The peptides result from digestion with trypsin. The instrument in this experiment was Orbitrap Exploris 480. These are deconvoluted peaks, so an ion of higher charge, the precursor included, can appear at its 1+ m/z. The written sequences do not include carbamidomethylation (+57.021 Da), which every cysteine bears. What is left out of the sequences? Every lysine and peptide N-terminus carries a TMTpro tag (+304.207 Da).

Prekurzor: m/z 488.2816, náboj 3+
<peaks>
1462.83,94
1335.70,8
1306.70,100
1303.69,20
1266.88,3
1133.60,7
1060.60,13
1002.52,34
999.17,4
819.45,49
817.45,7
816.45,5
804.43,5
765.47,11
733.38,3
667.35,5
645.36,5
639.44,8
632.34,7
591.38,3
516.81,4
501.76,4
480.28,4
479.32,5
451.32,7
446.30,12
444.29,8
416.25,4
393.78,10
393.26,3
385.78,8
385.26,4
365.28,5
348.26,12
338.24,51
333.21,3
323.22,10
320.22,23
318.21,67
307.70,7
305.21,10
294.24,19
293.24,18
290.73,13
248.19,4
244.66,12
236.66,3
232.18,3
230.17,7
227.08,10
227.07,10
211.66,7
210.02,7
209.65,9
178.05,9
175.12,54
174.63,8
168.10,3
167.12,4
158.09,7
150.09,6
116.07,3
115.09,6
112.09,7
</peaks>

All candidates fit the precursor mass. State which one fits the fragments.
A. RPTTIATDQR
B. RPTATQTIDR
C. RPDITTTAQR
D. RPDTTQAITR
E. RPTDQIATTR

Answer: B
Looking at matched b and y ions, we get 4 for A, 8 for B, 3 for C, 3 for D and 4 for E.

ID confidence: high
Labelled peaks: 175.12 -> y1; 632.34 -> y5; 733.38 -> y6; 1002.52 -> y9; 501.76 -> y9++; 416.25 -> b5++; 480.28 -> b6++; 1060.60 -> b7; 158.09 -> y1-NH3; 1462.83 -> parent; 112.09 -> R-NH3 immonium; 305.21 -> intact tag